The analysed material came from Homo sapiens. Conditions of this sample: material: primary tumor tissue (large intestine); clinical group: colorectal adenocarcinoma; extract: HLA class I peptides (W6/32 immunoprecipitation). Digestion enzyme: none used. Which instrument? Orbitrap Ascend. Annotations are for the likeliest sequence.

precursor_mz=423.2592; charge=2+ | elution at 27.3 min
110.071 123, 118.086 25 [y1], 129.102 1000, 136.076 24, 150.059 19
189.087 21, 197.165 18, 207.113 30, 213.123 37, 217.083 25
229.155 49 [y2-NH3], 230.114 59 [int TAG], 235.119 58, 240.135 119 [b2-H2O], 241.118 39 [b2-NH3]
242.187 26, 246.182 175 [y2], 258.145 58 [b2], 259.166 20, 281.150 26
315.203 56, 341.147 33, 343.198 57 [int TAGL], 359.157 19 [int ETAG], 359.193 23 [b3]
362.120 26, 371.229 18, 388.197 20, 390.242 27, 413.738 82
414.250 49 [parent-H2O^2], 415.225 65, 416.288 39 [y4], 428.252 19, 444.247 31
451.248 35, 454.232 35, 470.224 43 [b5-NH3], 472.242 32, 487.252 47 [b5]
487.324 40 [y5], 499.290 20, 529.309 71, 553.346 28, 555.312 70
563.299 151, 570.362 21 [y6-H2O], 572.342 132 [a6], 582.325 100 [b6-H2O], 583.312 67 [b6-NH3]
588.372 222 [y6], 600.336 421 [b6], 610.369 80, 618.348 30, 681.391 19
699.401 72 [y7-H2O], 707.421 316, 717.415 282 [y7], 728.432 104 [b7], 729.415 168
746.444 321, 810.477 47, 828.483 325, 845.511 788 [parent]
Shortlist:
- KETAGLKV (99%)
Mods: none
Backbone bonds with an ion: 7 of 7
Source protein: Caldesmon (CALD1, Q05682)
Protein's organism: Homo sapiens
Neutral mass: 844.504 Da